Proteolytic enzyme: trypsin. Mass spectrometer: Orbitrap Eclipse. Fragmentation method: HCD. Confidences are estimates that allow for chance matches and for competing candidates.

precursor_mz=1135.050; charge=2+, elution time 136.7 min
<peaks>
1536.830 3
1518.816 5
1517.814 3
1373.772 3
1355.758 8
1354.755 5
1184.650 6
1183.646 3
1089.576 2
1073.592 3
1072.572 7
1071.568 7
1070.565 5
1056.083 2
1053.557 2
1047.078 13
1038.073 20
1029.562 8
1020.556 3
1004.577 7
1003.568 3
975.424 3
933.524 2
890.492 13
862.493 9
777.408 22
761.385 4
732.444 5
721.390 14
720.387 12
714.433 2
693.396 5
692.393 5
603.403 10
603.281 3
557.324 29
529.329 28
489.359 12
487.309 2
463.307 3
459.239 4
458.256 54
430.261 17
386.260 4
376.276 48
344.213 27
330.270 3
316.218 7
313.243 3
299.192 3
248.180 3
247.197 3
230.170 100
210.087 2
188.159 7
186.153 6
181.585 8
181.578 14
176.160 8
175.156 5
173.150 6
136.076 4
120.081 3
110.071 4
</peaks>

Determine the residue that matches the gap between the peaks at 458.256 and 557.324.
Here the gap is 99.068, a match for valine (V) with its residue mass of 99.068.

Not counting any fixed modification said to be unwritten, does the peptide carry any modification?
Yes, it bears a TMT 6/10/11-plex tag on the N-terminus, phosphorylation on S8, phosphorylation on S9 and a TMT 6/10/11-plex tag on K15.

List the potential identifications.
1. [+229.1629]-NNVYGLLS[+79.9663]S[+79.9663]AEENIK[+229.1629]: confident, 99%

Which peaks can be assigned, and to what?
mz,ion
136.08,Y immonium
230.17,tag ion
316.22,a1
344.21,b1
376.28,y1
430.26,a2
458.26,b2
489.36,y2
529.33,a3
557.32,b3
603.40,y3
692.39,a4
714.43,y4-H2O
720.39,b4
732.44,y4
777.41,b5
862.49,a6
890.49,b6
1003.57,b7

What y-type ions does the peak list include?
y1, y2, y3 and y4.